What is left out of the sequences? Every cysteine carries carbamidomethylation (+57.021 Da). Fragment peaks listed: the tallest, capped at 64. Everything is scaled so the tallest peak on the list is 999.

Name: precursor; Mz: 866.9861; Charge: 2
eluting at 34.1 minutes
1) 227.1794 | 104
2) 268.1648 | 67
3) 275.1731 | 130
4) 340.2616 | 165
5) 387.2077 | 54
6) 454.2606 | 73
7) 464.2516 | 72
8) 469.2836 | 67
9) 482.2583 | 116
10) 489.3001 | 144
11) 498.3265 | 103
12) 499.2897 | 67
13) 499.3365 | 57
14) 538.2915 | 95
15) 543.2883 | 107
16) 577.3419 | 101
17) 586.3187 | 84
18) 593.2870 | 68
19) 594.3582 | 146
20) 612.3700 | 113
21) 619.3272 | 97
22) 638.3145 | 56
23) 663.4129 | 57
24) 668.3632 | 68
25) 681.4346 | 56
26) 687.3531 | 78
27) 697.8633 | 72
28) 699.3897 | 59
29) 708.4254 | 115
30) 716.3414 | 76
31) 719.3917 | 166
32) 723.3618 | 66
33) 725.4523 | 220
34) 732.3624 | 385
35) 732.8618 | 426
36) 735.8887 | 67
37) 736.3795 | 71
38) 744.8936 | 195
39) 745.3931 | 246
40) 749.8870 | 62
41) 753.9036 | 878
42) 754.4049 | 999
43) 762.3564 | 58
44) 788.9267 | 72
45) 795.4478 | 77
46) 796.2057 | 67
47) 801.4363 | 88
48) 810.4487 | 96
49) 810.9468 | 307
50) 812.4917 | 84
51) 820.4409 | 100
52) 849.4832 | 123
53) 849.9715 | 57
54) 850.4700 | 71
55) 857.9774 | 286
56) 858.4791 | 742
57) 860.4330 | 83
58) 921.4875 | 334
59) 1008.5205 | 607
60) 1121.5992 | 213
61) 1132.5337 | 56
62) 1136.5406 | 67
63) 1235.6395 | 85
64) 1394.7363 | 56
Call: LLLGTNLSTTTETIQK
Reliability: confident
Next best: none
Chemical formula: C75H133N19O27
Precursor error: -2.4 ppm
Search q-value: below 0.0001
Measured neutral mass: 1731.958 Da
Residues the ladder does not order: G4-T5, T11-E12, T13-I14, Q15-K16
Ion assignments: b2 at 227.1794, y2 at 275.1731, b3 at 340.2616, y4 at 489.3001, b5 at 498.3265, b6-H2O at 594.3582, b6 at 612.3700, b7-NH3 at 708.4254, y6 at 719.3917, b7 at 725.4523, y14-H2O++ at 744.8936, y14-NH3++ at 745.3931, y14++ at 753.9036, y14++ isotope at 754.4049, b8-NH3 at 795.4478, y15-H2O++ at 801.4363, y15++ at 810.4487, b8 at 812.4917, y7 at 820.4409, precursor-H2O++ at 857.9774, precursor-NH3++ at 858.4791, y8 at 921.4875, y9 at 1008.5205, y10 at 1121.5992, y11 at 1235.6395

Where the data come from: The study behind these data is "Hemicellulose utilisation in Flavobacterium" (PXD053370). In terms of species, the sample is from Flavobacterium sp. F52. The peptides come from proteins digested with trypsin. The measurements were made on Orbitrap Fusion.